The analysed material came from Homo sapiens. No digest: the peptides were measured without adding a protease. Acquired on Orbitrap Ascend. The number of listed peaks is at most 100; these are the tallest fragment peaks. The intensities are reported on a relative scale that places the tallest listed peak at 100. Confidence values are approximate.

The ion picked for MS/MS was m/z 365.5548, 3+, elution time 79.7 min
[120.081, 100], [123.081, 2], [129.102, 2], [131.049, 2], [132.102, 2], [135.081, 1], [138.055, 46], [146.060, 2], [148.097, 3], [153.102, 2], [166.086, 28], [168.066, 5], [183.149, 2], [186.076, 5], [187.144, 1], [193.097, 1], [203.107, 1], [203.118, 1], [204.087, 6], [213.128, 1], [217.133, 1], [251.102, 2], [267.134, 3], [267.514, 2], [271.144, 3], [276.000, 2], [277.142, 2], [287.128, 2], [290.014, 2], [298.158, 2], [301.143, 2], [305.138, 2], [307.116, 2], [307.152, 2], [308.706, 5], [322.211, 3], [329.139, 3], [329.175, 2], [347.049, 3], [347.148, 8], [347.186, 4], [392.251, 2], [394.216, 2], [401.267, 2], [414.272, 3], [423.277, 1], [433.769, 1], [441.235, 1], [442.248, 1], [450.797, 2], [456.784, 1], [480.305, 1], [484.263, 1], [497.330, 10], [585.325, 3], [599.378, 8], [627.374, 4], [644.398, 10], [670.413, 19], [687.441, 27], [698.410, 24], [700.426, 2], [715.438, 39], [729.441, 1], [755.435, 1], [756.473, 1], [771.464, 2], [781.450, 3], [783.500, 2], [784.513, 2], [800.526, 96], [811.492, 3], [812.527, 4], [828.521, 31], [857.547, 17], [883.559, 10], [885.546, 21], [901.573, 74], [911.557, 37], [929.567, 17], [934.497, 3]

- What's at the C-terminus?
  F, that is, phenylalanine.

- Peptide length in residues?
  The peptide is 9 residues long.

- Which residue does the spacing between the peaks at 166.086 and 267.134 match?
  A difference of 101.048 is observed; it matches threonine (T), residue mass 101.048.

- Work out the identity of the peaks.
  y1 +F at 166.086, y2 +T at 267.134, b4 at 497.330, b5 +F at 644.398, b6 +A at 715.438, b7 +L at 828.521, b8 +T at 929.567, b4-NH3 at 480.305, b5-NH3 at 627.374, b6-NH3 at 698.410, b7-NH3 at 811.492, b8-H2O at 911.557, a6 at 687.441, a7 at 800.526, a8 at 901.573, imm F at 120.081

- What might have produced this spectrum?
  LARRFALTF
Confidence: high

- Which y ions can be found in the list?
  y1 and y2.

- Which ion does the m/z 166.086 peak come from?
  What appears at m/z 166.086 is y1, namely the last residue (F), charge 1+.

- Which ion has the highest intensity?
  The ion at m/z 120.081 is imm F, corresponding to the immonium ion of phenylalanine.